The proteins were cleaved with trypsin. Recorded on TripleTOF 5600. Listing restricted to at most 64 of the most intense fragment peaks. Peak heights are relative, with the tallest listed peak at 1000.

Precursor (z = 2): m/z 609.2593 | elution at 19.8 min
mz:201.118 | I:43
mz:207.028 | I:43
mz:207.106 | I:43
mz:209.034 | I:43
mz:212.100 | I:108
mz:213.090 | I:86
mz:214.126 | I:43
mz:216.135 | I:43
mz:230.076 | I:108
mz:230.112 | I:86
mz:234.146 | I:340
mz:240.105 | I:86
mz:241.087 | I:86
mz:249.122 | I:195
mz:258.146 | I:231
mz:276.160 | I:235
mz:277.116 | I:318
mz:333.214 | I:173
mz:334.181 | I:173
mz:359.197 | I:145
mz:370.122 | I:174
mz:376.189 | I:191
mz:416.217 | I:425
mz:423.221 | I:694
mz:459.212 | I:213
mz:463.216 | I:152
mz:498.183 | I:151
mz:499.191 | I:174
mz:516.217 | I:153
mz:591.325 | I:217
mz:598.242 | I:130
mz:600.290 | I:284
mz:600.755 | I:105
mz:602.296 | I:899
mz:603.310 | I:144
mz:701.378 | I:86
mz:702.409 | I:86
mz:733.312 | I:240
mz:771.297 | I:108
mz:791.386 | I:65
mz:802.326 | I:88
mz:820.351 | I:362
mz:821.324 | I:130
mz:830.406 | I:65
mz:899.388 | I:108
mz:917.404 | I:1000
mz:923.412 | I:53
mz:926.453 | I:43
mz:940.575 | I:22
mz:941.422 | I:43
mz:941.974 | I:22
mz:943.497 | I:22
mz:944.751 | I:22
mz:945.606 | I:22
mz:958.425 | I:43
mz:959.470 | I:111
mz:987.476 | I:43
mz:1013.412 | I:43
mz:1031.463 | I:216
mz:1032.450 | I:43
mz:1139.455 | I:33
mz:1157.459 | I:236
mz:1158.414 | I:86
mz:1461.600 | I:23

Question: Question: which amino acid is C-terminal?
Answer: The residue is lysine (K).

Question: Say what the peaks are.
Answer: [(359.197, "y3 +PDK"), (416.217, "y4 +G"), (733.312, "y7 +MGE"), (820.351, "y8 +S"), (917.404, "y9 +P"), (459.212, "y9 2+"), (1031.463, "y10 +N"), (516.217, "y10 2+"), (802.326, "y8-H2O"), (899.388, "y9-H2O"), (600.755, "prec-NH3 2+")]

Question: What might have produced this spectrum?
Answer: ADNPSMGEGPDK (confidence 0.99)